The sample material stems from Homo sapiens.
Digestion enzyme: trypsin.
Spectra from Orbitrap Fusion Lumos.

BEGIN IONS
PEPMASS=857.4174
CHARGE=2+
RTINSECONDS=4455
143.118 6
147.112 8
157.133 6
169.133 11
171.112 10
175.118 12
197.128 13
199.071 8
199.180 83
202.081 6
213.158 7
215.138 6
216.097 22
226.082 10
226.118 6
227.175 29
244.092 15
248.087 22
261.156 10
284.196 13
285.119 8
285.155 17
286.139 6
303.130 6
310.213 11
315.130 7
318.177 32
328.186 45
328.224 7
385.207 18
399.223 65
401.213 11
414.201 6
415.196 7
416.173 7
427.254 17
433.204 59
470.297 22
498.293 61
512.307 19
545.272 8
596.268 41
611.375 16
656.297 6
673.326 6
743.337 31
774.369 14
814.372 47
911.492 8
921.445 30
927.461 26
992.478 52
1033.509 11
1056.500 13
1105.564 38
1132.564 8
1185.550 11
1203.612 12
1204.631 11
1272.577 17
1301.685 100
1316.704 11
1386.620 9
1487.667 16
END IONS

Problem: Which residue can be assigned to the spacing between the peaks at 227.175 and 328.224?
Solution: A gap of 101.049 fits threonine (T), residue mass 101.048.

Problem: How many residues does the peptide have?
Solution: Number of residues: 15.

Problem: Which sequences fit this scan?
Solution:
- LITNSEEIAFYN[Deamidated]GNK | 0.99

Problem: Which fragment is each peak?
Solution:
m/z 147.11: y1
m/z 261.16: y2
m/z 318.18: y3
m/z 433.20: y4
m/z 596.27: y5
m/z 743.34: y6
m/z 814.37: y7
m/z 927.46: y8
m/z 1056.50: y9
m/z 1185.55: y10
m/z 1272.58: y11
m/z 1386.62: y12
m/z 1487.67: y13
m/z 227.18: b2
m/z 328.22: b3
m/z 415.20: y4-18
m/z 416.17: y4-17
m/z 310.21: b3-18
m/z 199.18: a2
m/z 285.12: internal TNS-18
m/z 303.13: internal TNS

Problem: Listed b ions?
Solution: b2 and b3.

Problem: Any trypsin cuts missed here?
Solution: Zero missed sites.

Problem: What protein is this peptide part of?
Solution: ATP-binding cassette sub-family D member 3 (ABCD3, P28288), residues 272 to 286.